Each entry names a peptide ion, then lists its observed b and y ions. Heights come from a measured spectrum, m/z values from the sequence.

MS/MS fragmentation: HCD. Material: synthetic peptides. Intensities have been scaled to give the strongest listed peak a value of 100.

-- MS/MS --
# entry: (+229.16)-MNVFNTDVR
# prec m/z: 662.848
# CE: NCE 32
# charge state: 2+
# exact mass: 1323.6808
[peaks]
pk 175.119 13 [y1]
pk 274.187 100 [y2]
pk 361.211 6 [b1]
pk 389.214 1 [y3]
pk 475.254 7 [b2]
pk 574.322 11 [b3]
pk 721.390 9 [b4]
pk 751.373 3 [y6]
pk 835.433 5 [b5]
pk 850.442 2 [y7]
pk 936.481 2 [b6]
pk 964.485 5 [y8]
pk 1051.508 60 [b7]
pk 1150.576 3 [b8]

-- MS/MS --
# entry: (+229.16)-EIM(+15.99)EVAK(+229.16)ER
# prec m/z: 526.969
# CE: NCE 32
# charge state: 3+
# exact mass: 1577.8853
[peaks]
pk 175.119 62 [y1]
pk 331.213 19 [y3^2+]
pk 359.213 31 [b1]
pk 366.732 12 [y4^2+]
pk 416.266 100 [y5^2+]
pk 472.297 38 [b2]
pk 480.787 12 [y6^2+]
pk 610.847 19 [y8^2+]
pk 619.332 12 [b3]
pk 638.373 12 [b7^2+]
pk 702.894 50 [b8^2+]
pk 732.457 12 [y4]
pk 748.375 44 [b4]

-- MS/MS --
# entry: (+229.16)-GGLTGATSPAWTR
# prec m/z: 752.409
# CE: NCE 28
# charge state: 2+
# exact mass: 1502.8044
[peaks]
pk 175.119 100 [y1]
pk 276.167 18 [y2]
pk 287.192 31 [b1]
pk 344.213 39 [b2]
pk 457.297 83 [b3]
pk 462.246 11 [y3]
pk 533.283 4 [y4]
pk 558.345 58 [b4]
pk 615.366 27 [b5]
pk 630.336 38 [y5]
pk 686.403 40 [b6]
pk 717.368 27 [y6]
pk 787.451 45 [b7]
pk 818.416 25 [y7]
pk 874.483 75 [b8]
pk 889.453 12 [y8]
pk 946.474 47 [y9]
pk 1042.573 56 [b10]
pk 1047.522 42 [y10]
pk 1160.606 14 [y11]
pk 1217.627 17 [y12]
pk 1228.652 18 [b11]
pk 1329.700 17 [b12]

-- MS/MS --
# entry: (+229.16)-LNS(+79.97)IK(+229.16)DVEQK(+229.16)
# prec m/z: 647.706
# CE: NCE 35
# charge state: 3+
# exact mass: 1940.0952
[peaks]
pk 343.254 59 [b1]
pk 376.276 100 [y1]
pk 457.297 36 [b2]
pk 504.334 41 [y2]
pk 547.822 20 [b5^2+]
pk 602.869 46 [y6^2+]
pk 605.336 44 [b6^2+]
pk 633.377 43 [y3]
pk 654.870 10 [b7^2+]
pk 659.411 84 [y7^2+]
pk 719.391 10 [b8^2+]
pk 732.445 63 [y4]
pk 847.472 27 [y5]

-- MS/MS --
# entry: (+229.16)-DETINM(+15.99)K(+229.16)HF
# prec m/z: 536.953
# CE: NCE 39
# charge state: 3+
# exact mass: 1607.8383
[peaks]
pk 166.086 7 [y1]
pk 303.145 66 [y2]
pk 330.705 9 [y3^2+]
pk 345.197 25 [b1]
pk 404.223 2 [y4^2+]
pk 461.244 6 [y5^2+]
pk 474.240 50 [b2]
pk 568.310 1 [y7^2+]
pk 575.287 100 [b3]
pk 653.857 10 [b7^2+]
pk 660.403 21 [y3]
pk 688.371 29 [b4]
pk 802.414 20 [b5]
pk 921.481 1 [y5]
pk 949.450 1 [b6]

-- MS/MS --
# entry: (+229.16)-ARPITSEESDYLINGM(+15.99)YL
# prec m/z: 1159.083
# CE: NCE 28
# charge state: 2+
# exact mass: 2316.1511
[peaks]
pk 295.165 25 [y2]
pk 301.207 4 [b1]
pk 442.201 12 [y3]
pk 457.308 8 [b2]
pk 499.222 8 [y4]
pk 613.265 29 [y5]
pk 658.338 29 [b10^2+]
pk 667.445 8 [b4]
pk 726.349 21 [y6]
pk 739.870 38 [b11^2+]
pk 796.412 58 [b12^2+]
pk 852.954 58 [b13^2+]
pk 909.975 71 [b14^2+]
pk 938.486 79 [b15^2+]
pk 984.568 8 [b7]
pk 1002.496 21 [y8]
pk 1012.004 100 [b16^2+]
pk 1093.536 58 [b17^2+]
pk 1113.610 8 [b8]
pk 1200.642 8 [b9]
pk 1315.669 42 [b10]
pk 1478.732 17 [b11]
pk 1591.817 25 [b12]
pk 1704.901 25 [b13]
pk 1818.943 8 [b14]

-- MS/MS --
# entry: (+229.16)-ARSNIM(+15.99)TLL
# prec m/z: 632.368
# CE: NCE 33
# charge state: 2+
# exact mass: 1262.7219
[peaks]
pk 132.102 4 [y1]
pk 245.186 24 [y2]
pk 301.207 2 [b1]
pk 329.695 9 [b4^2+]
pk 346.234 3 [y3]
pk 386.237 10 [b5^2+]
pk 457.308 3 [b2]
pk 459.755 35 [b6^2+]
pk 493.269 6 [y4]
pk 510.279 84 [b7^2+]
pk 566.821 100 [b8^2+]
pk 658.383 5 [b4]
pk 771.467 6 [b5]
pk 918.503 7 [b6]
pk 1019.551 6 [b7]
pk 1132.635 1 [b8]

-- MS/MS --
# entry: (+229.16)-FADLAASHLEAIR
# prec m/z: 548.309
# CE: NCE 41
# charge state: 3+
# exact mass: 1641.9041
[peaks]
pk 175.119 25 [y1]
pk 288.203 3 [y2]
pk 359.240 17 [y3]
pk 369.716 11 [y6^2+]
pk 377.239 9 [b1]
pk 413.233 2 [y7^2+]
pk 448.276 10 [b2]
pk 488.283 29 [y4]
pk 521.780 2 [b8^2+]
pk 563.303 100 [b3]
pk 601.367 45 [y5]
pk 642.843 1 [b10^2+]
pk 676.387 46 [b4]
pk 738.426 12 [y6]
pk 747.424 33 [b5]
pk 818.461 14 [b6]
pk 825.458 12 [y7]
pk 896.495 8 [y8]
pk 905.493 10 [b7]
pk 967.532 4 [y9]

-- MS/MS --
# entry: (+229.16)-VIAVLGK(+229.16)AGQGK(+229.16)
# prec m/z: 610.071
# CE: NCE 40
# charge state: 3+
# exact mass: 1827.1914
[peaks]
pk 329.239 100 [b1]
pk 376.276 17 [y1]
pk 433.297 30 [y2]
pk 442.323 52 [b2]
pk 513.360 68 [b3]
pk 523.840 7 [y6^2+]
pk 552.351 27 [y7^2+]
pk 561.356 10 [y3]
pk 570.399 16 [b7^2+]
pk 605.918 5 [b8^2+]
pk 608.893 27 [y8^2+]
pk 612.428 46 [b4]
pk 618.377 38 [y4]
pk 634.429 4 [b9^2+]
pk 658.427 18 [y9^2+]
pk 689.414 42 [y5]
pk 693.945 31 [y10^2+]
pk 698.458 10 [b10^2+]
pk 725.512 21 [b5]
pk 726.969 2 [b11^2+]
pk 750.487 40 [y11^2+]
pk 782.534 8 [b6]
pk 1046.672 3 [y6]
pk 1103.694 18 [y7]
pk 1139.792 1 [b7]
pk 1216.778 11 [y8]
pk 1315.846 3 [y9]
pk 1386.883 3 [y10]
pk 1499.967 2 [y11]